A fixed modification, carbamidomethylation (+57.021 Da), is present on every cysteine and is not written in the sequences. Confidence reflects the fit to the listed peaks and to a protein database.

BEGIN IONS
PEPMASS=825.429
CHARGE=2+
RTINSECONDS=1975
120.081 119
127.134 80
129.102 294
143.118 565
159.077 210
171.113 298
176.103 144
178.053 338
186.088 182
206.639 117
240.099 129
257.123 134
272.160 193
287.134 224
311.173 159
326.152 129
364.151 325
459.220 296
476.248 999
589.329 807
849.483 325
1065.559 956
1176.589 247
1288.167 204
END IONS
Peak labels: {"476.248": "y4", "589.329": "y5 +I", "849.483": "y7 +FI", "1065.559": "y9 +SE", "171.113": "b2 +GI", "272.160": "b3 +T", "129.102": "y1-H2O", "459.220": "y4-NH3", "1176.589": "y10-NH3", "311.173": "b4-H2O", "143.118": "a2", "159.077": "int(TG)", "186.088": "int(GQ)", "257.123": "int(QQ)", "287.134": "int(TGQ)", "364.151": "int(SEF)", "120.081": "imm F"}
Shortlist:
1. GITGQQSEFIINNTK | very likely
Modifications: none
Monoisotopic mass: 1648.8420 Da
Cleavages seen: 6 of 14
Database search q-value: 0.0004
From protein: Filamin-B isoform X1 (flnba, A0ABM3DS75)

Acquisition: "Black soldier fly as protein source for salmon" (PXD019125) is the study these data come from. Organism: Salmo salar. Sample conditions: material: skin mucus; time: 7 weeks of feeding. Proteolysis: trypsin. Instrument = Q Exactive; fragmentation = HCD.